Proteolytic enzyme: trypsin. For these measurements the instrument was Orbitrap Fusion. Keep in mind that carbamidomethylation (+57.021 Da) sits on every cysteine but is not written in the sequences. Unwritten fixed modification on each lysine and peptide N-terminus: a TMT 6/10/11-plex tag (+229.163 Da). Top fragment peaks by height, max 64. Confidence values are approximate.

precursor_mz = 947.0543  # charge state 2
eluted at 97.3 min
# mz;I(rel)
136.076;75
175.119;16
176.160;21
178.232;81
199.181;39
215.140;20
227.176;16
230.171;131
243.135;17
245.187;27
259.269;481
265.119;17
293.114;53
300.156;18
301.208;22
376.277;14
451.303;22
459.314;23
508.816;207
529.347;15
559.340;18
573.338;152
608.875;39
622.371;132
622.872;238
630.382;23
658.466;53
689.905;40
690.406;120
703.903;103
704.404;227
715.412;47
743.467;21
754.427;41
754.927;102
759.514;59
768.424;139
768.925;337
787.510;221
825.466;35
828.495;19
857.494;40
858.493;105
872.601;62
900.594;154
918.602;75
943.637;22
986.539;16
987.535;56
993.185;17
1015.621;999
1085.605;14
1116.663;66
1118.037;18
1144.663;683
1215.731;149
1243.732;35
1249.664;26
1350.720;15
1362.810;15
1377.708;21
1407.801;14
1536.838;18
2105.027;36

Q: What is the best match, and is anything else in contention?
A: {"AKELN(deam)EVYELLL": "99%"}

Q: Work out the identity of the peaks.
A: 1015.621 -> b5+; 1144.663 -> b6+; 787.510 -> b3+; 900.594 -> b4+; 1215.731 -> a7+; 768.424 -> b9++; 622.371 -> b7++; 230.171 -> intact tag; 703.903 -> b8++; 136.076 -> immonium Y; 1116.663 -> a6+; 872.601 -> a4+; 759.514 -> a3+; 293.114 -> internal YE; 658.466 -> b2+; 1243.732 -> b7+; 245.187 -> y2+; 301.208 -> b1+; 215.140 -> internal EL-CO; 243.135 -> internal EL; 265.119 -> internal YE-CO; 227.176 -> y2-H2O+

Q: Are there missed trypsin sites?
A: The number of missed sites is 1: after K2.

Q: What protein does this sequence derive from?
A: Sigma-G-dependent sporulation-specific SASP protein (csgA, P54379), residues 71 to 82.